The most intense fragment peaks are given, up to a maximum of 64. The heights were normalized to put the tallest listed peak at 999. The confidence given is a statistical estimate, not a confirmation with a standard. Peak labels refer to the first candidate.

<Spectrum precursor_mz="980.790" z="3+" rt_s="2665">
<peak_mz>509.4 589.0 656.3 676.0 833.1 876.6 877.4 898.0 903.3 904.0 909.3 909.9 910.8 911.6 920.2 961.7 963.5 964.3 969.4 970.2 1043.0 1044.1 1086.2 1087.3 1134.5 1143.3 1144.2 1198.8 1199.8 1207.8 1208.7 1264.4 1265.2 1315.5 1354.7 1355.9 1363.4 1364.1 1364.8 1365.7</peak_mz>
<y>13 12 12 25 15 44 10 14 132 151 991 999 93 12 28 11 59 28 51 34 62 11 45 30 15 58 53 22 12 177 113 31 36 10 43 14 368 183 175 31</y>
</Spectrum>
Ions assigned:
- y13 2+, 676.0
- y17 2+, 876.6
- y18 2+ +S, 920.2
- y21 2+ +SMN, 1086.2
- y22 2+ +N, 1143.3
- y23 2+ +E, 1207.8
- y24 2+ +I, 1264.4
- y26 3+ +PT, 909.3
- y26-H2O 3+, 903.3
- y26 2+ or b13, 1363.4
Rank 1: SQPTIENSMNSSSNLSSSDSAAKEEIAR (confidence 90%)
PTMs: none; Chemical formula: C116H194N36O51S; Explained intensity: 45%; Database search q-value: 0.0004; Order not fixed by the main ion series: S1-Q2, P3-T4, S8-N10, S12-L15, S16-R28

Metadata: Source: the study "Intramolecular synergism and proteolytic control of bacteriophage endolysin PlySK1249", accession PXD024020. The study covers Streptococcus agalactiae FSL S3-026 and Streptococcus dysgalactiae subsp. equisimilis SK1249. The proteins were cleaved with trypsin. Fragment tolerance: 0.5 m/z.